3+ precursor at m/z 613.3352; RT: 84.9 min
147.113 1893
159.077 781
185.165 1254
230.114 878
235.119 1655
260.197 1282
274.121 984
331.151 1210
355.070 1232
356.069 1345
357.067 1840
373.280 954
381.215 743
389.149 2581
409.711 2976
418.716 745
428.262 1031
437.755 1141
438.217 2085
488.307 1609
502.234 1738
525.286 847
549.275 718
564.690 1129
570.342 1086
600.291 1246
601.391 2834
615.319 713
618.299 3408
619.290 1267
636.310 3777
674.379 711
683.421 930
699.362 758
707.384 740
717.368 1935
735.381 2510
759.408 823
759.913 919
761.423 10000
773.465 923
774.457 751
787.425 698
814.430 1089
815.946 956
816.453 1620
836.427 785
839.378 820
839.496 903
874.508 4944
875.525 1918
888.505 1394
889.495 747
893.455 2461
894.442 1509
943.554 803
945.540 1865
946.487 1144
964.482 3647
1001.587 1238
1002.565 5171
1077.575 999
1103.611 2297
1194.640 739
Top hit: HPNISSVTGAIC[+57.0215]LDILK
How sure: very high, 99%
Mods: carbamidomethylation on C12 | Theoretical neutral mass: 1836.9768 Da | Bond coverage: 13 of 16 | Source protein: Ubiquitin-conjugating enzyme E2 K (UBE2K, P61086) | Position in protein: 81-97 | Taxon: Homo sapiens | Measured neutral mass: 1836.984 Da | Residues the ladder does not order: H1-P2, N3-S5
Assignments: 147.113 [y1], 260.197 [y2], 373.280 [y3], 488.307 [y4], 601.391 [y5], 761.423 [y6], 381.215 [y6(2+)], 874.508 [y7], 437.755 [y7(2+)], 945.540 [y8], 1002.565 [y9], 1103.611 [y10], 235.119 [b2], 549.275 [b5], 636.310 [b6], 735.381 [b7], 836.427 [b8], 418.716 [b8(2+)], 893.455 [b9], 964.482 [b10], 1077.575 [b11], 331.151 [b3-H2O], 618.299 [b6-H2O], 717.368 [b7-H2O], 409.711 [b8-H2O(2+)], 438.217 [b9-H2O(2+)], 707.384 [a7], 159.077 [int TG], 230.114 [int TGA], 274.121 [int IC[+57.0215]], 389.149 [int C[+57.0215]LD], 502.234 [int IC[+57.0215]LD]

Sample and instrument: The sample was sourced from Homo sapiens. Conditions of this sample: strain: NB4; material: cells; medium: RPMI-1640; method: label-free nanoLC-MS/MS, Q Exactive, Top10 HCD. Acquired with HCD fragmentation.